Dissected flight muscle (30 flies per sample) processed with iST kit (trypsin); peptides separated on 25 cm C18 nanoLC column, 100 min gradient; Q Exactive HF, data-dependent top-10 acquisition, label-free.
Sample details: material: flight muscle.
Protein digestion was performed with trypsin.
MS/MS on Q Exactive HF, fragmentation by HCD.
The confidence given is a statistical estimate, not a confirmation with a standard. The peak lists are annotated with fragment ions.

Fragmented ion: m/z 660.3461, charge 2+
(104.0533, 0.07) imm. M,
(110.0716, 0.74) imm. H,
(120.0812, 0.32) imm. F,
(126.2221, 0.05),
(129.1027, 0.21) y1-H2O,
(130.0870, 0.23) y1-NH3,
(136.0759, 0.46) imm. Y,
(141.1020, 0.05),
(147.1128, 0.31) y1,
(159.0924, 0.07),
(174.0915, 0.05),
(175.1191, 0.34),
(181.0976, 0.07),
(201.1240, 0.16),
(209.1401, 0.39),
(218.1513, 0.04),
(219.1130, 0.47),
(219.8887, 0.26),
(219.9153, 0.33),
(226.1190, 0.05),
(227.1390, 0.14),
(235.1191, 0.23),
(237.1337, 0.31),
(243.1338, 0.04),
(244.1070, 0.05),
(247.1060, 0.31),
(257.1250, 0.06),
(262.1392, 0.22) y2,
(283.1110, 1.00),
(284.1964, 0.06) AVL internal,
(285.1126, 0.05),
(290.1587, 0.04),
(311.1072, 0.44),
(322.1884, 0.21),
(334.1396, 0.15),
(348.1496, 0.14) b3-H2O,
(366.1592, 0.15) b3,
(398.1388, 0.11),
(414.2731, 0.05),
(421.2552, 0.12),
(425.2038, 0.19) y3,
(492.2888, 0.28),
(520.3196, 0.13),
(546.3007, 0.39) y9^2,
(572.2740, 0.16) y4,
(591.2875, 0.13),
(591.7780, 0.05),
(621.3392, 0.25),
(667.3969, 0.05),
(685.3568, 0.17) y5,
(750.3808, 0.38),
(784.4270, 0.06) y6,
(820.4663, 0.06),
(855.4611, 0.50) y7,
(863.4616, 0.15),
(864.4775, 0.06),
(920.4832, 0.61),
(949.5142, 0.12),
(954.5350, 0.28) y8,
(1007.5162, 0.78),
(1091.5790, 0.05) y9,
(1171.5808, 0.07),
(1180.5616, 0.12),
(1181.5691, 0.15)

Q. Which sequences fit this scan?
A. MPHVAVLFYDK (0.99)

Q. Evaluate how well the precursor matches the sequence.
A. The error is +2.5 ppm, given a calculated m/z of 660.3445.

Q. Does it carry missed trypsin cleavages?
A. The peptide contains none.